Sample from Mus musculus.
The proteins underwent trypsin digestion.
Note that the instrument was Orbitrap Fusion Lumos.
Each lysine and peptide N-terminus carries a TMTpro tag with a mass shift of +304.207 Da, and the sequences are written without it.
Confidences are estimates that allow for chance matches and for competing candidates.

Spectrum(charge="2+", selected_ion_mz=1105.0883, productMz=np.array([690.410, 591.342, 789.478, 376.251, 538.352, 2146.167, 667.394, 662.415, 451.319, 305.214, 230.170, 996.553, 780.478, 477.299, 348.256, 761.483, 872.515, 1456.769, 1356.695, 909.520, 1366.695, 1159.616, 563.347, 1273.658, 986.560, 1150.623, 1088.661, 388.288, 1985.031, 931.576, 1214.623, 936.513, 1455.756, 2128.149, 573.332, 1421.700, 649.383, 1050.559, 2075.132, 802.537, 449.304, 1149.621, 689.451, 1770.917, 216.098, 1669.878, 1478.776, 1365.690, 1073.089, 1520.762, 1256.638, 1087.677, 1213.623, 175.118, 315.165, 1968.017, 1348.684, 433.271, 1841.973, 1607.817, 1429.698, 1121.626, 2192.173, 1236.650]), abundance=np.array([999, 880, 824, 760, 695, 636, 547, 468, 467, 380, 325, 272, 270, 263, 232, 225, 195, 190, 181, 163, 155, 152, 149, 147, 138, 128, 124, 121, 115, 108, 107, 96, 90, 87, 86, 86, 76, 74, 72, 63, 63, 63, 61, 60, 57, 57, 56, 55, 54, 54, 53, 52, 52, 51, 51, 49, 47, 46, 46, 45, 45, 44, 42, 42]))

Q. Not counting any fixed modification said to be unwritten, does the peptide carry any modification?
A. Yes, record oxidation on M6.

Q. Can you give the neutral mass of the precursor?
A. Result 2208.162 Da; calc: (m/z − 1.00728) × 2.

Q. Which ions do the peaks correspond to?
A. {"b4": 690.410, "b3": 591.342, "b5": 789.478, "b1": 376.251, "y2": 538.352, "y3": 667.394, "a4": 662.415, "y1": 451.319, "tag ion": 305.214, "y6": 996.553, "y4": 780.478, "b2": 477.299, "a1": 348.256, "a5": 761.483, "b6-CH4SO": 872.515, "y9-CH4SO": 1356.695, "y5": 909.520, "y7": 1159.616, "a3": 563.347, "y8": 1273.658, "b7-CH4SO": 986.560, "b6": 936.513, "y10-CH4SO": 1455.756, "b3-H2O": 573.332, "y3-H2O": 649.383, "b7": 1050.559, "a2": 449.304, "b8-CH4SO": 1149.621, "int TN": 216.098, "b11-CH4SO": 1478.776, "b10-CH4SO": 1365.690, "prec-CH4SO^2": 1073.089, "y8-NH3": 1256.638, "b8": 1213.623, "int TNV": 315.165, "b12-CH4SO": 1607.817, "b10": 1429.698, "b9-CH4SO": 1236.650}

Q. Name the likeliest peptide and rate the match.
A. ATNVVM[Oxidation]NYSEIESK - 0.99

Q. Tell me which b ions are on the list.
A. b1, b2, b3, b4, b5, b6, b7, b8 and b10.

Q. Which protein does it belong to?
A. Clathrin interactor 1 (Clint1, Q5SUH6), residues 14 to 27.

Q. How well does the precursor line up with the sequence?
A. Compared with the calculated m/z (1105.0869), the error amounts to +1.2 ppm.

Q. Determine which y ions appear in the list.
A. y1, y2, y3, y4, y5, y6, y7 and y8.